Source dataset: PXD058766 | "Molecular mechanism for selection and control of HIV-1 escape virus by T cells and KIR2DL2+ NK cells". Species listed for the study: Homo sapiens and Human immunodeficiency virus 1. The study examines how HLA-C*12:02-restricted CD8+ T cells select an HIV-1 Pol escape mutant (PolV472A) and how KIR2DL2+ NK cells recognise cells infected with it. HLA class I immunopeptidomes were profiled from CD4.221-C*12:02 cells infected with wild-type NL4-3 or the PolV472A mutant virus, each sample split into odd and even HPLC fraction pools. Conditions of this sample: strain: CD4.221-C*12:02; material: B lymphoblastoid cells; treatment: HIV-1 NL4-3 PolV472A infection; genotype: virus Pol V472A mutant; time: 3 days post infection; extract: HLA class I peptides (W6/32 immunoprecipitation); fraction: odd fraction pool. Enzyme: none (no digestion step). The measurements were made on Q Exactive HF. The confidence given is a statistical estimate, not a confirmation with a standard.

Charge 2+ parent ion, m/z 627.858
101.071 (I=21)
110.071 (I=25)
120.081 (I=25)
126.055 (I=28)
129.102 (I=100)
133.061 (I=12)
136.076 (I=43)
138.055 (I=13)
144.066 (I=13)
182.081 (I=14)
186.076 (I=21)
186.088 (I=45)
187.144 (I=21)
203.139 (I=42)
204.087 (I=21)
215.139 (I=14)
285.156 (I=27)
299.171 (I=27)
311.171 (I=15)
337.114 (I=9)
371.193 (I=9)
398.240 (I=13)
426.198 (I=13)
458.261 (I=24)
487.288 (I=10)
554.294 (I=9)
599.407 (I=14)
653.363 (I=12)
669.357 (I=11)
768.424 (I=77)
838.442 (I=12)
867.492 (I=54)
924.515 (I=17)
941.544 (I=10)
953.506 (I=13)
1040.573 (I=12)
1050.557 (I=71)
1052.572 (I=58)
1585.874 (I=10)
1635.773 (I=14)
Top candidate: LTKDPNVVGQLA - 99%
Backbone bonds with an ion: 7 of 11; Protein match: Succinate--CoA ligase [GDP-forming] subunit beta, mitochondrial (SUCLG2, Q96I99); Taxon: Homo sapiens; Observed mass: 1253.701 Da
Assigned peaks: 101.071 = Imm-Q, 187.144 = a(2), 203.139 = y(2), 215.139 = b(2), 285.156 = internal VGQ, 299.171 = internal GQL, 311.171 = internal PNV, 371.193 = y(4)-NH3, 398.240 = internal VGQL, 426.198 = internal DPNV, 458.261 = b(4), 487.288 = y(5), 669.357 = b(6), 768.424 = b(7), 867.492 = b(8), 924.515 = b(9), 1040.573 = y(10), 1052.572 = b(10)